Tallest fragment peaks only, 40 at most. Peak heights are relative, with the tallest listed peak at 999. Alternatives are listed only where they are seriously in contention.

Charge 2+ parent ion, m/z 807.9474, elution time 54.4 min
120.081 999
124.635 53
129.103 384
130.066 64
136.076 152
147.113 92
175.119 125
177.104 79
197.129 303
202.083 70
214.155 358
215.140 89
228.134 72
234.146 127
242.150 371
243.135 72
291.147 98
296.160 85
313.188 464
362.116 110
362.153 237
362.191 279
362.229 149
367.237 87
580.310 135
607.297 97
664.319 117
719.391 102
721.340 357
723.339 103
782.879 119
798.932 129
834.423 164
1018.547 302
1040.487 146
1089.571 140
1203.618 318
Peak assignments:
mz,ion
147.113,y(1)
234.146,y(2)
719.391,y(7)
834.423,y(8)
1018.547,y(10)
1089.571,y(11)
1203.618,y(12)
242.150,b(2)
313.188,b(3)
129.103,y(1)-H2O
296.160,b(3)-NH3
580.310,b(6)-NH3
214.155,a(2)
798.932,prec-H2O^2+
Peptide call: QLAVNAALDASDLVSK (confidence 0.99)
Mods: none
Precursor mass error: +11.0 ppm
Share of listed intensity explained: 44%
Bond coverage: 9 of 15
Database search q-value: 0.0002
Residues the ladder does not order: Q1-L2, A7-L8, A10-V14

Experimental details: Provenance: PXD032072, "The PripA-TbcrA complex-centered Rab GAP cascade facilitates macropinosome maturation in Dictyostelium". organism=Dictyostelium discoideum. Proteolysis: trypsin. Setup: Q Exactive, HCD.